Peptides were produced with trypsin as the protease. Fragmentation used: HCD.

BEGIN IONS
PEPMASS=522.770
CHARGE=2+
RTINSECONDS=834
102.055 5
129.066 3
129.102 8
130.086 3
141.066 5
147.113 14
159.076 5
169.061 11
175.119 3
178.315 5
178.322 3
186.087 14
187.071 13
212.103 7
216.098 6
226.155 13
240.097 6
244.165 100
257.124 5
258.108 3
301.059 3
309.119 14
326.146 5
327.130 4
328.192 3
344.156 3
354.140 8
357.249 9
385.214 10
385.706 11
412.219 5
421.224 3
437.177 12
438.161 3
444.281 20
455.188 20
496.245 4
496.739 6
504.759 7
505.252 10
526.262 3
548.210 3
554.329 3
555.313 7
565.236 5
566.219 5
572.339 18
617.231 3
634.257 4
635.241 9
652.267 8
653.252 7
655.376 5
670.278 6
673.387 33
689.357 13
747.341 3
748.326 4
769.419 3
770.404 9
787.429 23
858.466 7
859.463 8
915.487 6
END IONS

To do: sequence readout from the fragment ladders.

The precursor is at m/z 522.770, its charge is 2+, and its neutral mass is 1043.525 Da.

From a start of water plus a proton (19.018), the y ions read from the C-terminal end:
y1 147.113: +128.095 = K
y2 244.165: +97.052 = P
y3 357.249: +113.084 = L/I
y4 444.281: +87.032 = S
y5 572.339: +128.058 = Q
y6 673.387: +101.048 = T
y7 787.429: +114.042 = N
y8 858.466: +71.037 = A
y9 915.487: +57.021 = G
Whole peptide (MH+) minus the last y ion: 129.05 = E

b series (read from the N-terminus; start 1.007, a proton):
b 187.071: +186.064 = a gap (could be W, or A + D, or E + G, in either order)
b 258.108: +71.037 = A

The peptide comes out as EGANTQSLPK, calculated mass 1043.525 Da. The ladders do not distinguish L from I.

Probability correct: 0.99
Peak assignments:
a1: 102.055
int. GA: 129.066
y1-H2O: 129.102
y1-NH3: 130.086
y1: 147.113
a2: 159.076
b2-H2O: 169.061
int. AN: 186.087
b2: 187.071
int. NT: 216.098
y2-H2O: 226.155
b3-H2O: 240.097
y2: 244.165
b3: 258.108
int. NTQ-H2O: 326.146
y6-H2O²⁺: 328.192
int. NTQ: 344.156
b4-H2O: 354.140
y3: 357.249
y7-H2O²⁺: 385.214
y7-NH3²⁺: 385.706
y8-NH3²⁺: 421.224
y4: 444.281
b5-H2O: 455.188
y5-H2O: 554.329
y5-NH3: 555.313
y5: 572.339
y6-H2O: 655.376
b7-H2O: 670.278
y6: 673.387
y7-H2O: 769.419
y7-NH3: 770.404
y7: 787.429
y8: 858.466
y9: 915.487